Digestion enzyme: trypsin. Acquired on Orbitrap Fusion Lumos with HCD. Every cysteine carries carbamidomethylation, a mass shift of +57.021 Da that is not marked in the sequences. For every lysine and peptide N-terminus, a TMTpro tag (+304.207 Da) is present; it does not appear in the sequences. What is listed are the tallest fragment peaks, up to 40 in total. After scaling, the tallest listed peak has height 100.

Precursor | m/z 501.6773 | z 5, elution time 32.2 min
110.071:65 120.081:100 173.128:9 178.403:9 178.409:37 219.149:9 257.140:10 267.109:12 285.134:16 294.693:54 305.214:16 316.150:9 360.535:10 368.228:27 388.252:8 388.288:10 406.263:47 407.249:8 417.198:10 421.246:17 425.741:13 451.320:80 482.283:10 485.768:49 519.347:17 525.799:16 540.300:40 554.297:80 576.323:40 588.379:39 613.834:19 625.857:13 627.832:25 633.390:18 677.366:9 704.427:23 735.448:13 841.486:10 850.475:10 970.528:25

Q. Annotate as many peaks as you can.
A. Imm-H (110.071), Imm-F (120.081), int(HF-CO) (257.140), int(HE) (267.109), int(HF) (285.134), y2++ (294.693), whole tag (305.214), int(SLD) (316.150), y3++ (368.228), b1+ (406.263), int(TSLD) (417.198), b5++ (421.246), y4++ (425.741), y1+ (451.320), y5++ (482.283), b6++ (485.768), b2+ (519.347), y6++ (525.799), b7++ (554.297), y7++ (576.323), y2+ (588.379), y8++ (625.857), b8++ (627.832), b3+ (633.390), b9++ (677.366), b4+ (704.427), y3+ (735.448), b5+ (841.486), y4+ (850.475), b6+ (970.528)

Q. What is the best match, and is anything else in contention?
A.
1. TLNAHEHFVTSLDFHK	secure, 99%